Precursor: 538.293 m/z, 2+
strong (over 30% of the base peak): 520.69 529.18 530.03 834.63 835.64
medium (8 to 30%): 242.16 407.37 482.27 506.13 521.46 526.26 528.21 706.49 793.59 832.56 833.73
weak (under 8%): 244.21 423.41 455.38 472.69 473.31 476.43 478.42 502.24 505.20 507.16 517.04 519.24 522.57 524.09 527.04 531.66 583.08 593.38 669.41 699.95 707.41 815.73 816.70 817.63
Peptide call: LQQLDAYPK
ID confidence: 0.99
Modified residues: none; Formula: C49H78N12O15; Calculated monoisotopic mass: 1074.5710 Da; Share of listed intensity explained: 47%; Bond coverage: 6 of 8; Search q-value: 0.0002; Organism: Selaginella moellendorffii
Peaks accounted for:
834.63 y7
835.64 y7 M+1
529.18 parent-H2O++
706.49 y6
242.16 b2
832.56 b7
407.37 y3
478.42 y4
593.38 y5
244.21 y2
669.41 b6
455.38 a4
707.41 y6 M+1

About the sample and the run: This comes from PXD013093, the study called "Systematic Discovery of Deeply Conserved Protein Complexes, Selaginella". Biological source: Selaginella moellendorffii. Conditions of this sample: run type: fraction series; material: green tissue; extract: native protein extract, size exclusion chromatography; fraction: SEC fraction 05. Cleavage enzyme: trypsin. Instrument | Orbitrap Fusion Lumos. Low-resolution MS/MS; allow 0.5 m/z on fragment masses.